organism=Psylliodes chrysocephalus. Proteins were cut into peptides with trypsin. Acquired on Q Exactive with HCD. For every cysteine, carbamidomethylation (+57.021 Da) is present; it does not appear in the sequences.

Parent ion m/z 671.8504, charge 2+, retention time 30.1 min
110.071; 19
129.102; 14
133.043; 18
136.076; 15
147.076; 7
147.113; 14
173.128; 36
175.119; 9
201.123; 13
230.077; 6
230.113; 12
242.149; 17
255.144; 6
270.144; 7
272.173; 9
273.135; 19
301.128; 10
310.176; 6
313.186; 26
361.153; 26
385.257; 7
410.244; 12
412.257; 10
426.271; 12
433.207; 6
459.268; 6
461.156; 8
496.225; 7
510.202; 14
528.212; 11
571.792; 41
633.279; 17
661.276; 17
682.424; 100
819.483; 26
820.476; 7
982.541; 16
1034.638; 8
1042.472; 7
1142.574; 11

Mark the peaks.
- 175.119: y1 +R
- 272.173: y2 +P
- 385.257: y3 +L
- 682.424: y6 +PSI
- 819.483: y7 +H
- 410.244: y7++
- 982.541: y8 +Y
- 1142.574: y9 +C
- 571.792: y9++
- 201.123: b2 +SI
- 361.153: b3 +C
- 661.276: b5 +YH
- 255.144: y2-NH3
- 173.128: a2
- 633.279: a5
- 273.135: int(YH-CO)
- 301.128: int(YH)
- 461.156: int(CYH)
- 110.071: imm H
- 133.043: imm C(cam)
- 136.076: imm Y

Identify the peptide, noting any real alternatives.
SICYHPSILPR
Est. probability: 99%

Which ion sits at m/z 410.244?
The annotation at m/z 410.244 is y7++, which stands for the last 7 residues (HPSILPR), charge 2+.